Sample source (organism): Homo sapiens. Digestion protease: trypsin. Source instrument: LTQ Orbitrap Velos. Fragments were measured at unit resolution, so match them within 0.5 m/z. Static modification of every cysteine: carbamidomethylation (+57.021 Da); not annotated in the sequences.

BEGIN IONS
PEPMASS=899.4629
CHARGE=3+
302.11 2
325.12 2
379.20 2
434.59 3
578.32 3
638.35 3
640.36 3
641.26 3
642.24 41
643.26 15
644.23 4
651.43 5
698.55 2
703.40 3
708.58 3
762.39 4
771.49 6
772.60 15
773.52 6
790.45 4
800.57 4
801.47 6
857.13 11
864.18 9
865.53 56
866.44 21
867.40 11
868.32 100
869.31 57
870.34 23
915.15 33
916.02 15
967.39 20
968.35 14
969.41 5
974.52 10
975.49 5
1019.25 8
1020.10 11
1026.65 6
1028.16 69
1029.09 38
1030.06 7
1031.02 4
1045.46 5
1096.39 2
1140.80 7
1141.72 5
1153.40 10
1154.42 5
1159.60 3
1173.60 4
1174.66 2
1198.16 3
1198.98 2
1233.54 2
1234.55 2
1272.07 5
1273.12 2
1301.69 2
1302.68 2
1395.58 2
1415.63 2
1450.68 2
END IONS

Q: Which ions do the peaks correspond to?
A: 302.11 is y2; 642.24 is y5; 868.32 is y7; 434.59 is y7++; 967.39 is y8; 1096.39 is y9; 1153.40 is y10; 641.26 is y11++; 1395.58 is y12; 762.39 is y13++; 1159.60 is y21++; 379.20 is b3; 703.40 is b6; 974.52 is b9; 1045.46 is b10; 1173.60 is b11; 1301.69 is b12; 651.43 is b12++; 708.58 is b13++; 772.60 is b14++; 865.53 is b16++; 915.15 is b17++; 1028.16 is b19++; 1140.80 is b21++; 1198.16 is b22++; 1272.07 is b23++; 1233.54 is y22-H2O++; 857.13 is b16-NH3++; 643.26 is y5 isotope; 869.31 is y7 isotope; 968.35 is y8 isotope; 975.49 is b9 isotope; 1154.42 is y10 isotope; 1174.66 is b11 isotope; 1302.68 is b12 isotope

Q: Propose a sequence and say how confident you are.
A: VLR(+10.01)PQVTAVAQQNQGEVPEPQDM(+15.99)K(+8.01)
Certainty: confident
Other possibilities: none in contention

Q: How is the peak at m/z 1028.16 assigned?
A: m/z 1028.16 is b19++: the first 19 residues (VLRPQVTAVAQQNQGEVPE), charge 2+.

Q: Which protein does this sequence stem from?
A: Cytoplasmic dynein 1 heavy chain 1 (DYNC1H1, Q14204), residues 483 to 506.

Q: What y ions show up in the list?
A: y2, y5, y7, y8, y9, y10, y11, y12, y13 and y21.